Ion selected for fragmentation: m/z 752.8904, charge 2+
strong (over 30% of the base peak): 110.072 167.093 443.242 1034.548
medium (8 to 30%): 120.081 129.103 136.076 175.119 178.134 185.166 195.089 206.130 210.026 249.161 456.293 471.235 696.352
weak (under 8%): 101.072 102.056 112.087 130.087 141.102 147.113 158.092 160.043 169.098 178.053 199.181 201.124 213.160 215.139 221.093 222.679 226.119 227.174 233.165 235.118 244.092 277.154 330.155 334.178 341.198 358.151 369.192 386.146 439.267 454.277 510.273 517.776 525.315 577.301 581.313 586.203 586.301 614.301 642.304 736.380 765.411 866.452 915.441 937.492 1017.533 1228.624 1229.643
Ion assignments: 1034.548 = y9, 110.072 = H immonium, 167.093 = GH-CO internal, 443.242 = a4, 175.119 = y1, 120.081 = F immonium, 471.235 = b4, 195.089 = GH internal, 136.076 = Y immonium, 249.161 = a2, 696.352 = y12^2, 866.452 = y7, 937.492 = y8, 358.151 = YGH internal, 517.776 = y9^2, 1228.624 = y11, 577.301 = y10-H2O^2, 158.092 = y1-NH3, 169.098 = PA internal, 586.301 = y10^2, 765.411 = y6, 277.154 = b2, 235.118 = HP internal, 141.102 = PA-CO internal, 334.178 = b3, 112.087 = R-NH3 immonium, 1017.533 = y9-NH3, 614.301 = PATC[+57.0215]LA internal, 221.093 = YG internal
Assignment: LYGHPATC[+57.0215]LAVFR
How sure: almost certain
Lower-ranked matches: nothing close
PTMs: carbamidomethylation on C8; Elemental formula: C69H105N19O17S; Explained intensity: 69%; Bonds covered: 8 of 12; Protein: General transcription factor IIH subunit 4 (GTF2H4, Q92759); Protein positions: 34-46; Precursor neutral mass: 1503.766 Da

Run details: The sample originates from Homo sapiens. Proteolysis was carried out with trypsin. The peptide ions were fragmented by HCD.